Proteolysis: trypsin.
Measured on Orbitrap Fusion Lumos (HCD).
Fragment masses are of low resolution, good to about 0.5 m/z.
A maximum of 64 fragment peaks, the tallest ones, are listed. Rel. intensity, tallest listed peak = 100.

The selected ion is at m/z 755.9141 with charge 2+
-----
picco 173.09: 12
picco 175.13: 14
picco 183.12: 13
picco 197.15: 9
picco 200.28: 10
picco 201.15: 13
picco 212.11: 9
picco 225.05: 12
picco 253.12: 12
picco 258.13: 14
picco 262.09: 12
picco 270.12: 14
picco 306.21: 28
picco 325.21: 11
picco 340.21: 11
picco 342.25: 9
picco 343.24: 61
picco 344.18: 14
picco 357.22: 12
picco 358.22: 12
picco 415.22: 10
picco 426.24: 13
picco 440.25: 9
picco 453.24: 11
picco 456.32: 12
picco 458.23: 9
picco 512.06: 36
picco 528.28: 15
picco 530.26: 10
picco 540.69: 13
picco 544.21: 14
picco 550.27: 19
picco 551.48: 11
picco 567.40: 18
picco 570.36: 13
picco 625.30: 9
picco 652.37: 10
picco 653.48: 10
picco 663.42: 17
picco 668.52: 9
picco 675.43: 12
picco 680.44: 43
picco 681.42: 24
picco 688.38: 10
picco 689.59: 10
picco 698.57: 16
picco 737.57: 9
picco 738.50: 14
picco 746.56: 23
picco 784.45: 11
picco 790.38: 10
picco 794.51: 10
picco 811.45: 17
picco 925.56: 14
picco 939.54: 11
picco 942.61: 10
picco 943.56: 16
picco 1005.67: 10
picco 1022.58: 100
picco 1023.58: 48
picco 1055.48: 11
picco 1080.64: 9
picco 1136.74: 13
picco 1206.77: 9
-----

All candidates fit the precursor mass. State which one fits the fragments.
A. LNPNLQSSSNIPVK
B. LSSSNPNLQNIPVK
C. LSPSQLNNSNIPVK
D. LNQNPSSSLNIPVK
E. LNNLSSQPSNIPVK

B; LSSSNPNLQNIPVK. Matched b and y ions: 6 for A, 11 for B, 5 for C, 5 for D and 5 for E.

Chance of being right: 99%
Peak labels: [(173.09, "a2"), (183.12, "b2-H2O"), (201.15, "b2"), (270.12, "b3-H2O"), (325.21, "y3-H2O"), (343.24, "y3"), (357.22, "b4-H2O"), (456.32, "y4"), (512.06, "y9^2"), (570.36, "y5"), (680.44, "y6-H2O"), (698.57, "y6"), (794.51, "y7-NH3"), (811.45, "y7"), (925.56, "y8"), (1022.58, "y9"), (1023.58, "y9+i"), (1055.48, "b10"), (1136.74, "y10")]